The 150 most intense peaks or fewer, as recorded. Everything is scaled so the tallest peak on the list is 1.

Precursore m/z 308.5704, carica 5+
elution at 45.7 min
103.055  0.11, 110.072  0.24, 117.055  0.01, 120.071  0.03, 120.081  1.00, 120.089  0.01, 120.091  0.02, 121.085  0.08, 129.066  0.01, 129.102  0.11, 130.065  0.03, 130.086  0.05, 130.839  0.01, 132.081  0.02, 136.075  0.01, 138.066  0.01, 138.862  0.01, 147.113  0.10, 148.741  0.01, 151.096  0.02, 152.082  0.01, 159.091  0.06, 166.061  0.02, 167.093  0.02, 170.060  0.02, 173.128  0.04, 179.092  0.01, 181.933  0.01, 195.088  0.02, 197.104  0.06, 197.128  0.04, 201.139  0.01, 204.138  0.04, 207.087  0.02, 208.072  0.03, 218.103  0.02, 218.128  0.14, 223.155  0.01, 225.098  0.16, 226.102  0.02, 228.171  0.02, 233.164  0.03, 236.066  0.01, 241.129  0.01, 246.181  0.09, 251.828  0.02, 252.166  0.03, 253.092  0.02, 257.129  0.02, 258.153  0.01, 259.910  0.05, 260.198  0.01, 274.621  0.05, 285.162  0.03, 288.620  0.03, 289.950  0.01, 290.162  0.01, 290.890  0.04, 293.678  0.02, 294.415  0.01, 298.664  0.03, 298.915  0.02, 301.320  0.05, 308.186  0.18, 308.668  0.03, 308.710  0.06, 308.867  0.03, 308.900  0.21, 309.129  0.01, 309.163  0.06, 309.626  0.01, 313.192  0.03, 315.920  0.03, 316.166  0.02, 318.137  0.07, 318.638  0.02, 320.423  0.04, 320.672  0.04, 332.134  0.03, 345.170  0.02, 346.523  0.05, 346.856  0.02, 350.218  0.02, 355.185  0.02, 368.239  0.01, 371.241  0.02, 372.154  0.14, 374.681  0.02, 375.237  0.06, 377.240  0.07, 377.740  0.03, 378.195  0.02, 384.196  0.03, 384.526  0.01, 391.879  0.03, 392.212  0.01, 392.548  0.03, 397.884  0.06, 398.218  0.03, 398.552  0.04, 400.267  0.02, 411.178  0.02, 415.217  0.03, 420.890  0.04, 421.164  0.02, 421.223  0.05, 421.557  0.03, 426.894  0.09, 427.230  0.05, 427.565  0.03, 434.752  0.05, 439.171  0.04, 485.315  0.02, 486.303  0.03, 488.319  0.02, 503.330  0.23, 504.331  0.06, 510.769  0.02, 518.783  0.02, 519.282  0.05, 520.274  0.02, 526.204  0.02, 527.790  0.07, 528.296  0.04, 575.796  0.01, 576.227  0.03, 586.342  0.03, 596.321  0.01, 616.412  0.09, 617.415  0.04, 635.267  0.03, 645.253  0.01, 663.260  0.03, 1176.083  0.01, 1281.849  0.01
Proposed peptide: FLSHWDHITRVK
Est. probability: 99%
Runners-up: -
Modifications: none | Formula: C72H107N21O17 | Theoretical neutral mass: 1537.8154 Da | Matched intensity: 53% | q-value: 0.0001 | Order not shown by the fragments: F1-L2, T9-R10
Fragment annotation: immonium F 120.081, immonium H 110.072, y4 503.330, int(SH) 225.098, y1-H2O 129.102, y1 147.113, y5 616.412, y10 3+ 426.894, y2 246.181, immonium F 13C 121.085, y6 2+ 377.240, y8 2+ 527.790, int(SH-CO) 197.104, immonium W 159.091, y9 3+ 397.884, y4 13C 504.331, y1-NH3 130.086, y8-NH3 2+ 519.282, y7 2+ 434.752, y10 3+ 13C 427.230, y8 2+ 13C 528.296, y5 13C 617.415, int(HWD) 439.171, y9 3+ 13C2 398.552, y10 3+ 13C2 427.565, y4-NH3 486.303, y4 2+ 252.166, int(HWDH) 576.227, y6 2+ 13C 377.740, a2 233.164, y9 3+ 13C 398.218, int(DH) 253.092, int(SHWD) 526.204, y8-H2O 2+ 518.783, y2-H2O 228.171, int(SH-H2O) 207.087, y4-H2O 485.315, y6 3+ 251.828, int(SHW) 411.178, int(SH) 13C 226.102, int(ITR) 371.241, y9 2+ 596.321, y6-H2O 2+ 368.239

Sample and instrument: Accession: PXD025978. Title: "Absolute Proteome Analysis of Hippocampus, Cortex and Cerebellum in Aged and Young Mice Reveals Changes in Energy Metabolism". Sample organism: Mus musculus. Conditions of this sample: strain: C57BL/10J; extract: SDS lysate, MED FASP LysC and trypsin digest. Enzymatic digestion was performed using trypsin. The spectra come from Q Exactive HF, and fragmentation was by HCD.